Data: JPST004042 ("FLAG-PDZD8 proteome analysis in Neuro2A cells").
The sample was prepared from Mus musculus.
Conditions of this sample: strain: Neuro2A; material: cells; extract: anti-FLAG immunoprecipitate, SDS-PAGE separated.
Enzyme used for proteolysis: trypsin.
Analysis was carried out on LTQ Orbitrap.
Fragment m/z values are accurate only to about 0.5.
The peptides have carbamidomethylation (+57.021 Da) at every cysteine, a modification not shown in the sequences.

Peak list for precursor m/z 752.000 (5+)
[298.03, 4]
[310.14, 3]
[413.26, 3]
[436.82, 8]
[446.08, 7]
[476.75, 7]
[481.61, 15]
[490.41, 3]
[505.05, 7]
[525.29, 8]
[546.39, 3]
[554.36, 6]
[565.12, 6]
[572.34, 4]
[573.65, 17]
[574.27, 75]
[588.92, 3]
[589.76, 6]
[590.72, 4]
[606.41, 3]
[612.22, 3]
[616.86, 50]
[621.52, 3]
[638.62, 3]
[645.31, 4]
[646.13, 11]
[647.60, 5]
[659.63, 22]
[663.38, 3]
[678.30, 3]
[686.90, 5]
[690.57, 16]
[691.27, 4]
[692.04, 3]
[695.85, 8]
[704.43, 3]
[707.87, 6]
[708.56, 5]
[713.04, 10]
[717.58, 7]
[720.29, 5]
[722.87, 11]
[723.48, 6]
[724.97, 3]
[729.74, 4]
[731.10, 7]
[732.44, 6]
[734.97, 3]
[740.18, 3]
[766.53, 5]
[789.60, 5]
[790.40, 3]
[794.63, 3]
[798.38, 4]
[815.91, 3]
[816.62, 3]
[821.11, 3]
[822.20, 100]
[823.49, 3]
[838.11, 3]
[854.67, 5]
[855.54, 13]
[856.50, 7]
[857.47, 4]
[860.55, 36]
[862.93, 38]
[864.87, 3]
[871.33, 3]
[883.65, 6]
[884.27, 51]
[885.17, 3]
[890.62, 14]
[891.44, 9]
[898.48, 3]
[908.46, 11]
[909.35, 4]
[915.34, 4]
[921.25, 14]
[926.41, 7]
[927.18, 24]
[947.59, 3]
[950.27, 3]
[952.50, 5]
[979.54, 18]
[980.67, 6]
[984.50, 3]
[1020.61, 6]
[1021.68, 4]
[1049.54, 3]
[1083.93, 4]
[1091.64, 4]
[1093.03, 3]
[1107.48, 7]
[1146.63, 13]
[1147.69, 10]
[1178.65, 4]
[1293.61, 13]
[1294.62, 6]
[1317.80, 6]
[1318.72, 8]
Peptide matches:
#1 VPLPPTDTSAQADPEAPEKPDKVLLPPPPADKPAEK (confident)
Formula: C169H271N41O55; Matched intensity: 45%; Backbone bonds with an ion: 14 of 35; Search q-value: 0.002; Protein: PDZ domain-containing protein 8 (Pdzd8, B9EJ80); Protein positions: 592-627; Observed mass: 3754.964 Da; Order not fixed by the main ion series: V1-L3, P4-S9, E15-A16, E18-L25, P29-D31, K32-K36
Peaks accounted for: y5 at 572.34, y8 at 855.54, y9 at 952.50, y10 at 1049.54, y11 at 1146.63, y11++ at 574.27, y19+++ at 690.57, y20+++ at 722.87, y23+++ at 822.20, y24+++ at 860.55, y25+++ at 884.27, b3 at 310.14, b9 at 908.46, b10 at 979.54, b12 at 1178.65, b13 at 1293.61, b14++ at 695.85, y8 13C at 856.50, b9 13C at 909.35, b10 13C at 980.67, y11 13C at 1147.69, b13 13C at 1294.62